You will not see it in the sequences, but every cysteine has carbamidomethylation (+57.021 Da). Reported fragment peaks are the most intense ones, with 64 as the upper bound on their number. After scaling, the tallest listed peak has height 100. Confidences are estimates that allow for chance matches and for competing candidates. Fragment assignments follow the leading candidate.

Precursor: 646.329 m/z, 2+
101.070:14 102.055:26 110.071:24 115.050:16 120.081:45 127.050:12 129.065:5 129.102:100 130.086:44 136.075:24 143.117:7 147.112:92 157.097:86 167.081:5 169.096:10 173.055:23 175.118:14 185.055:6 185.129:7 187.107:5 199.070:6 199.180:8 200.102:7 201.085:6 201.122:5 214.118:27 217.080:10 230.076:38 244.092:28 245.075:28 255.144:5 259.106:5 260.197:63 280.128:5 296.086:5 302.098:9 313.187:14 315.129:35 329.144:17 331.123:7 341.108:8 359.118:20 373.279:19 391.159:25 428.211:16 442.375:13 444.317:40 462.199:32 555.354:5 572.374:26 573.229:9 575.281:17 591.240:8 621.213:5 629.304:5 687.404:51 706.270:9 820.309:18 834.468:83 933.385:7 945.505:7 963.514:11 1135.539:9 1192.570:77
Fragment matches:
mz,ion
147.11,y1
260.20,y2
373.28,y3
444.32,y4
572.37,y5
687.40,y6
834.47,y7
963.51,y8
1192.57,y11
157.10,b2
214.12,b3
329.14,b4
130.09,y1-NH3
555.35,y5-NH3
945.51,y8-H2O
129.10,a2
115.05,int. GG
173.06,int. GD
185.13,int. AI
200.10,int. QA
217.08,int. DE-CO
230.08,int. GGD
244.09,int. DQ
245.08,int. DE
302.10,int. GDE
313.19,int. QAI
315.13,int. DQA
359.12,int. GGDE
391.16,int. FDQ
428.21,int. DQAI
462.20,int. FDQA
101.07,imm(Q)
102.06,imm(E)
120.08,imm(F)
Sequences that fit:
#1 VGGDEFDQAIIK (confidence 99%)
Modified residues: none
Molecular formula: C57H90N14O20
Monoisotopic mass: 1290.6456 Da
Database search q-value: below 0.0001

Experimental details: Experimental condition: material: cell pellet. The peptides come from proteins digested with trypsin. What were the spectra measured on? Q Exactive.